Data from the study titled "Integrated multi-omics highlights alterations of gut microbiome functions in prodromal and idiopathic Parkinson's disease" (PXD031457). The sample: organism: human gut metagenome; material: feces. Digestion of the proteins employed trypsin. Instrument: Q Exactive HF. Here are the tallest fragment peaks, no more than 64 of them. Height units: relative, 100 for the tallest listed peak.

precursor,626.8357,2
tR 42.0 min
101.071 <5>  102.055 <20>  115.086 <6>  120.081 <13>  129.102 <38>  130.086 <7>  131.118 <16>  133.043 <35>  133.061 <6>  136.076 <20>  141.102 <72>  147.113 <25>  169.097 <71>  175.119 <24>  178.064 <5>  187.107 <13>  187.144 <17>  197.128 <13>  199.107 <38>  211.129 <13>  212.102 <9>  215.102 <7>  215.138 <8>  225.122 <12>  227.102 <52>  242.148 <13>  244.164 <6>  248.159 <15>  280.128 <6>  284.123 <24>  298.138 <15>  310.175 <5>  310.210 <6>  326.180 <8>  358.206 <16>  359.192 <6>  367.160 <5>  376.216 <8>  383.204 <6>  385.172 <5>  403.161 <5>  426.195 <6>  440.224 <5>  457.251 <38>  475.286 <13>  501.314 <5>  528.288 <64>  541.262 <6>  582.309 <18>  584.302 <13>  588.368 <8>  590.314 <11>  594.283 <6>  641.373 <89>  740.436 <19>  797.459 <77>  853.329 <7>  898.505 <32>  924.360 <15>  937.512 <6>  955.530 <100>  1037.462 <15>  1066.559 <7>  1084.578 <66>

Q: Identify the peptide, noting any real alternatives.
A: APEGTGVIAGGPAR - secure, 99%

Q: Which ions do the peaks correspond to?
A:
| m/z | ion |
|---|---|
| 955.530 | y11 |
| 641.373 | y7 |
| 797.459 | y9 |
| 141.102 | a2 |
| 169.097 | b2 |
| 1084.578 | y12 |
| 528.288 | y6 |
| 227.102 | int. PE |
| 199.107 | int. PE-CO |
| 457.251 | y5 |
| 898.505 | y10 |
| 175.119 | y1 |
| 284.123 | int. PEG |
| 102.055 | Imm-E |
| 740.436 | y8 |
| 582.309 | y13-H2O++ |
| 298.138 | b3 |
| 242.148 | int. IAG |
| 212.102 | int. GGP |
| 326.180 | y3-NH3 |
| 1066.559 | y12-H2O |
| 594.283 | b7-H2O |
| 937.512 | y11-H2O |
| 280.128 | b3-H2O |
| 383.204 | y4-NH3 |
| 541.262 | int. PEGTGV |
| 385.172 | int. PEGT |
| 440.224 | y5-NH3 |

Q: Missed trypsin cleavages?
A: None were missed.